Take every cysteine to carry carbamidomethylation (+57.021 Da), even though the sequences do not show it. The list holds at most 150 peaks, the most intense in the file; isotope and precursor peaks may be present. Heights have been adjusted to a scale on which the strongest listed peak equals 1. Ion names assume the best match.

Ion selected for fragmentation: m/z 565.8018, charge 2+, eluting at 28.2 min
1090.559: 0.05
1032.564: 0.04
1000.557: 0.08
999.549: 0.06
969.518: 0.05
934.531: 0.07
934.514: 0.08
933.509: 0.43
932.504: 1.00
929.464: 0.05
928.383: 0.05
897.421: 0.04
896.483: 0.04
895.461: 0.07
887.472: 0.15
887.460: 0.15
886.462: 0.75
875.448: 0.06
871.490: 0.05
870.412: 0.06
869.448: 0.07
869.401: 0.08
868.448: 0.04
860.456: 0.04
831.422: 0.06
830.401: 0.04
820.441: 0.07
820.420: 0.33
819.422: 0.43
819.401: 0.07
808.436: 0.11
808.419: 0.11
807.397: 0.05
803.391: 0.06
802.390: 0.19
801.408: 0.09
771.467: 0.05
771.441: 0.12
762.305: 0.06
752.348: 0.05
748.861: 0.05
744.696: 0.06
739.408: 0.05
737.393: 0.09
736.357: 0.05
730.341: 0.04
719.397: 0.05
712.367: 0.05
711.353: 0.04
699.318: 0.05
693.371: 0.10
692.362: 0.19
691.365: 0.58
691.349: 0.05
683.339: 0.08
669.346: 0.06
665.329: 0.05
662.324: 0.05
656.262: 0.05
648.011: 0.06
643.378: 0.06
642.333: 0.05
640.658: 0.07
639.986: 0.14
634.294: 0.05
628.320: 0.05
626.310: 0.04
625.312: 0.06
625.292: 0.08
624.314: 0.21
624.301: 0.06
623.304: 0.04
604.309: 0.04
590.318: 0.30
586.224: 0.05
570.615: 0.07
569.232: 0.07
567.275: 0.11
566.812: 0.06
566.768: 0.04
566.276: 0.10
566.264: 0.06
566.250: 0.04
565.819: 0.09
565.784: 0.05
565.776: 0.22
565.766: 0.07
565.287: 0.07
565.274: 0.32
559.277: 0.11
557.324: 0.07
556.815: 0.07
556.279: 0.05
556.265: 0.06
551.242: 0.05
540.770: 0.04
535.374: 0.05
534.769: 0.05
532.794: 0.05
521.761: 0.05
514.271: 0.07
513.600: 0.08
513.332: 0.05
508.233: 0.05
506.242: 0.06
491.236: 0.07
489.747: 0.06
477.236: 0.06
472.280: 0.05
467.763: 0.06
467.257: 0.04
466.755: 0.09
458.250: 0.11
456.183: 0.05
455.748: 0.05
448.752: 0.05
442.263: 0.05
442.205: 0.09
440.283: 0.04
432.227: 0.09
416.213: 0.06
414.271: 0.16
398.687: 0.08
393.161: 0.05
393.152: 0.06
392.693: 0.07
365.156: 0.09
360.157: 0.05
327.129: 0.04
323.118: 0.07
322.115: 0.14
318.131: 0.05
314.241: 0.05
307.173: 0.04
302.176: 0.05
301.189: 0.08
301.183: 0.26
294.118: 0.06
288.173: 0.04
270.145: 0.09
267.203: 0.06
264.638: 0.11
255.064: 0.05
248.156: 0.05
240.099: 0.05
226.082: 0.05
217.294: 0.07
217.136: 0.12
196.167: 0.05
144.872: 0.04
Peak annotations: 886.462: y8; 414.271: y4; 887.460: y8 13C; 887.472: y8 13C; 217.136: a2; 771.441: y7; 301.189: y3; 869.448: y8-NH3; 643.378: y6; 999.549: y9; 360.157: b3; 699.318: b6-H2O; 868.448: y8-H2O; 830.401: b7
ID: MIDQTQLPGK - probable
Calculated monoisotopic mass: 1129.5801 Da
Share of listed intensity explained: 13%
Bond coverage: 6 of 9
Protein match: Putative methylthioribose-1-phosphate isomerase (NEF87_003873, A0ABY6HVN6)
Position in protein: 16-25
Taxon: Candidatus Lokiarchaeum
Measured neutral mass: 1129.589 Da
Order not fixed by the main ion series: T5-Q6, P8-K10
Apparently also in the isolation window: VVIQTSEINK, charge 2, m/z 565.83; its peaks: 590.318: y5; 691.365: y6; 819.422: y7; 932.504: y8

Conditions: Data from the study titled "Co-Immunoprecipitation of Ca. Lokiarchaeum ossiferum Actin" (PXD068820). This one is from Candidatus Lokiarchaeum ossiferum. Experimental condition: material: formaldehyde-crosslinked cell lysate; treatment: IgG beads (control); extract: immunoprecipitation, on-bead digest. Protease for the digest: trypsin. Instrument used: timsTOF HT.